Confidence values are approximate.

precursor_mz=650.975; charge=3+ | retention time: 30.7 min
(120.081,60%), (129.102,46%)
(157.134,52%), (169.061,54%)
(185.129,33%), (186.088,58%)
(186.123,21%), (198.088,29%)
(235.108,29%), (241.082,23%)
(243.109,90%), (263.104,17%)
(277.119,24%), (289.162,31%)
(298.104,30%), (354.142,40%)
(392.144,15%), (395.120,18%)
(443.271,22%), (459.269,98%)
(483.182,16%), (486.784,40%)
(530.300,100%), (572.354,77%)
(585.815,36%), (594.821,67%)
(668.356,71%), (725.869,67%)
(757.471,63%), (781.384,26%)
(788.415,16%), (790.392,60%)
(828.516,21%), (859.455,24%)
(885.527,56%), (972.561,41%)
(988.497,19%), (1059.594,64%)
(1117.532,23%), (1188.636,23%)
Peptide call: EGGQEDFESSGAGKIGLGGR
ID confidence: near certain
Other contenders: n/a
Formula: C80H127N25O32; Intensity explained: 80%; Backbone bonds with an ion: 11 of 19; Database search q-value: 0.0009; Specificity: one end was not made by the enzyme
Annotation:
  530.300 y12^2
  459.269 y5
  243.109 internal GGQ
  572.354 y6
  668.356 y14^2
  725.869 y15^2
  594.821 y13^2
  1059.594 y12
  757.471 y8
  790.392 y16^2
  120.081 F immonium
  186.088 internal GQ
  885.527 y10
  169.061 b2-H2O
  972.561 y11
  354.142 b4-H2O
  486.784 y11^2
  585.815 y13-H2O^2
  289.162 y3
  235.108 internal DF-CO
  781.384 y16-H2O^2
  277.119 internal FE
  1188.636 y13
  443.271 y10^2
  186.123 internal GK
  263.104 internal DF
  483.182 b5-H2O
  392.144 internal EDF

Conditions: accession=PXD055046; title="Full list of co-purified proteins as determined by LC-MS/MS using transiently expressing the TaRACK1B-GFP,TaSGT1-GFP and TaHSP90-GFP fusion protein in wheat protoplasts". The analysed material came from Triticum aestivum. Experimental condition: material: protoplasts; genotype: transient expression of TaSGT1-GFP; treatment: bait TaSGT1-GFP; time: 16 h after transfection; extract: immunoprecipitation eluate. Peptides were produced with trypsin as the protease. Fragmentation method: HCD.